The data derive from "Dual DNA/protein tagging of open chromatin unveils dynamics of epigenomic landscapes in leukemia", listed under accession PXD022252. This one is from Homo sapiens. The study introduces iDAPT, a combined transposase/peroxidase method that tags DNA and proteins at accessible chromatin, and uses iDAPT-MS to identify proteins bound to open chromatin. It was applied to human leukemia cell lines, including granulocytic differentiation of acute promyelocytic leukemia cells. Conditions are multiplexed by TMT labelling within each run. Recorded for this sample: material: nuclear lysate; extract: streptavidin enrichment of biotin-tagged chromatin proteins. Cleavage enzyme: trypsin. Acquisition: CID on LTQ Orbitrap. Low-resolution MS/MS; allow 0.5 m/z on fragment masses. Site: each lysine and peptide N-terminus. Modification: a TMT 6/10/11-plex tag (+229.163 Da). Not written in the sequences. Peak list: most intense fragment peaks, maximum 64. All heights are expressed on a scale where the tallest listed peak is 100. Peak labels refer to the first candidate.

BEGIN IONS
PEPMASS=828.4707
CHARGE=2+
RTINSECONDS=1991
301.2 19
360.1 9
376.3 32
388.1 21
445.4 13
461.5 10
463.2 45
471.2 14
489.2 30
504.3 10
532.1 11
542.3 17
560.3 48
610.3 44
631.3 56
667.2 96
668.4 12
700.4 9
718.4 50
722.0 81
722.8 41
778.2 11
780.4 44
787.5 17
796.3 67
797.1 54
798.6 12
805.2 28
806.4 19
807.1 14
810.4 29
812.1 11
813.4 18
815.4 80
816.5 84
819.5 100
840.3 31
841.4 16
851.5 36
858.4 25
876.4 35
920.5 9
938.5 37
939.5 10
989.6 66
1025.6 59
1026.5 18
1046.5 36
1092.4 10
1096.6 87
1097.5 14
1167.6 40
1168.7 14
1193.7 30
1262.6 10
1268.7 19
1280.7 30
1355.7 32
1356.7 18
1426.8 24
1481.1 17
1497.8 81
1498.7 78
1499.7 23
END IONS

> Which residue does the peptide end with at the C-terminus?
K = lysine.

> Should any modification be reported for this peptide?
No.

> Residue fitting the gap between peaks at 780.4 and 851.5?
Here the gap is 71.1, a match for alanine (A) with its residue mass of 71.0.

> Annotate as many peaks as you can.
376.3 -> y1 +K, 463.2 -> y2 +S, 610.3 -> y3 +F, 667.2 -> y4 +G, 780.4 -> y5 +L, 851.5 -> y6 +A, 938.5 -> y7 +S, 1025.6 -> y8 +S, 1096.6 -> y9 +A, 1167.6 -> y10 +A, 1268.7 -> y11 +T, 1355.7 -> y12 +S, 301.2 -> b1 +A, 388.1 -> b2 +S, 489.2 -> b3 +T, 560.3 -> b4 +A, 631.3 -> b5 +A, 718.4 -> b6 +S, 805.2 -> b7 +S, 876.4 -> b8 +A, 989.6 -> b9 +L, 1046.5 -> b10 +G, 1193.7 -> b11 +F, 1280.7 -> b12 +S, 920.5 -> y7-H2O, 504.3 -> y8-H2O++, 471.2 -> b3-H2O, 542.3 -> b4-H2O, 700.4 -> b6-H2O, 858.4 -> b8-H2O, 1262.6 -> b12-H2O, 360.1 -> a2, 819.5 -> precursor-H2O++, 668.4 -> y4 isotope, 939.5 -> y7 isotope, 1026.5 -> y8 isotope, 1097.5 -> y9 isotope, 1168.7 -> y10 isotope, 1356.7 -> y12 isotope

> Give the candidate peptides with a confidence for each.
  ASTAASSALGFSK	very high